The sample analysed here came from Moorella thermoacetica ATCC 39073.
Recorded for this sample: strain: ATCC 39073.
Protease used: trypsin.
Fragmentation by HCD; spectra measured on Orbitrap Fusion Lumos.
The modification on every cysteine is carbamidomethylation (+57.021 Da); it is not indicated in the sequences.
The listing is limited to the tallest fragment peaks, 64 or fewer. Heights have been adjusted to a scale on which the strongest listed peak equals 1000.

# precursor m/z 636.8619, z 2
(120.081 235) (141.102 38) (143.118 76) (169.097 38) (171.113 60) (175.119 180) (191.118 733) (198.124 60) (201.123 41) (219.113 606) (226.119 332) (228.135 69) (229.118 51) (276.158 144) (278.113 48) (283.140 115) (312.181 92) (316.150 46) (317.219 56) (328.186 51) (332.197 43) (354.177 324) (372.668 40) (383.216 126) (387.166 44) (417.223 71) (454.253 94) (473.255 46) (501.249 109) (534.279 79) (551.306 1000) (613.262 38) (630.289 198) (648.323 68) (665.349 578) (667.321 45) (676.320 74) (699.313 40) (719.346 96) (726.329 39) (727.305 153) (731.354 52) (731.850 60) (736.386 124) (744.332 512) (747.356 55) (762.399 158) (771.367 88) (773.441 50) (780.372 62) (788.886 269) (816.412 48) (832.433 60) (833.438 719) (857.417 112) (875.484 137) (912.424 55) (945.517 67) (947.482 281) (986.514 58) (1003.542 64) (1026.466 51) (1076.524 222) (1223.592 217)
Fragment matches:
317.219 → y3 +LGK
762.399 → y8
875.484 → y9 +I
1003.542 → y10 +Q
171.113 → b2 +GL
986.514 → y10-NH3
143.118 → a2
Proposed peptides:
- GLVQISDTAALGK (probable)
Modifications: none
Calculated monoisotopic mass: 1271.7085 Da
Explained intensity: 6%
Bond coverage: 5 of 12
Precursor neutral mass: 1271.709 Da
Order taken from the database: G1-L2, S6-A10, L11-K13
Another precursor seems to contribute: AFIPQQFENPANPAAHR/3 at m/z 636.65, with y1 175.119, b2 219.113, y2 312.181, b3 332.197, y3 383.216, y4 454.253, y5 551.306, y6 665.349, y7 736.386, b7 832.433, y8 833.438, y9 947.482, y10 1076.524, y11 1223.592